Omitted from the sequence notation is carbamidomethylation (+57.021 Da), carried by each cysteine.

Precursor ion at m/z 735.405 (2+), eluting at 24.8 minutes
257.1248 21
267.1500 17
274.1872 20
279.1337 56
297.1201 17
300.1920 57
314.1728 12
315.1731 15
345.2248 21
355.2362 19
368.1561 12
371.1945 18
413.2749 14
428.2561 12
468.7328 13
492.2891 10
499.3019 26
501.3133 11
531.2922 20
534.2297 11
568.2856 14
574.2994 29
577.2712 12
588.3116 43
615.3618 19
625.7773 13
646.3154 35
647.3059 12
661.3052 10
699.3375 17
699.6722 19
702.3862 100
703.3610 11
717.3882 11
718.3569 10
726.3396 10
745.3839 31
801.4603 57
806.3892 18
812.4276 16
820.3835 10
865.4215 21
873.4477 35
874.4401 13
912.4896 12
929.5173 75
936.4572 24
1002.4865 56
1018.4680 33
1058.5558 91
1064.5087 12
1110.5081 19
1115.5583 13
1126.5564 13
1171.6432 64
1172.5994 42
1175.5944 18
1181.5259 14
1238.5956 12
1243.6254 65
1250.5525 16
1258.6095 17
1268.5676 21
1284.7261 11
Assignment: LIAGLEQVDAGEVR
Posterior probability: 90%
Mods: none
Calculated monoisotopic mass: 1468.7886 Da
Matched intensity: 22%
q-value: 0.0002
Protein's organism: Myxococcus xanthus
Measured neutral mass: 1468.795 Da
Labelled peaks: 274.19 y2, 355.24 b4, 371.19 internal LEQ, 531.29 y5, 646.32 y6, 745.38 y7, 873.45 y8, 1002.49 y9, 1115.56 y10, 1172.60 y11, 1243.63 y12

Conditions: The analysed material came from Myxococcus xanthus DK 1622. Sample details: strain: DK1622 background; material: cells. Protease used: trypsin. Instrument: Orbitrap Exploris 480 (fragmentation by HCD).